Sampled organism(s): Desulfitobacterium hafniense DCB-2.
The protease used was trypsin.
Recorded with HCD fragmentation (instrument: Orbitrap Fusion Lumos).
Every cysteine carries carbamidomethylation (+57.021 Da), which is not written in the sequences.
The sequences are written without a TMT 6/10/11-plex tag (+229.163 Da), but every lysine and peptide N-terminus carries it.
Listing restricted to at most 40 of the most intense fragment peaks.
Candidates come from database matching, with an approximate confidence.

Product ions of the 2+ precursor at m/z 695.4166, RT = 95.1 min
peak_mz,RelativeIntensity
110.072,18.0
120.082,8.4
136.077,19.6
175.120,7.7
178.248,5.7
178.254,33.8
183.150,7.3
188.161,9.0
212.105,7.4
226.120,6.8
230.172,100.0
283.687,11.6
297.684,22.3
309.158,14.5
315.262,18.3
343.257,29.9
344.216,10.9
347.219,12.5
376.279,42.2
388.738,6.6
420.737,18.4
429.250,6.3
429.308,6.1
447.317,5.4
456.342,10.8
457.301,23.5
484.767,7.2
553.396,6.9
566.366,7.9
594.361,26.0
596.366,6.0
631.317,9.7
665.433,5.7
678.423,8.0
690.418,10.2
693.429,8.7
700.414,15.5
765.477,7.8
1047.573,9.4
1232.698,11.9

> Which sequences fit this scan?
{"ILEDAGWK": 0.98}

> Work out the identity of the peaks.
* 230.172 = intact tag
* 315.262 = a1
* 343.257 = b1
* 376.279 = y1
* 456.342 = b2
* 690.418 = y4
* 700.414 = b4
* 1047.573 = y7

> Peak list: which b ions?
b1, b2 and b4.

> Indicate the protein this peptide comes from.
Extracellular solute-binding protein family 5 (Dhaf_2550, B8FV68), residues 340 to 347.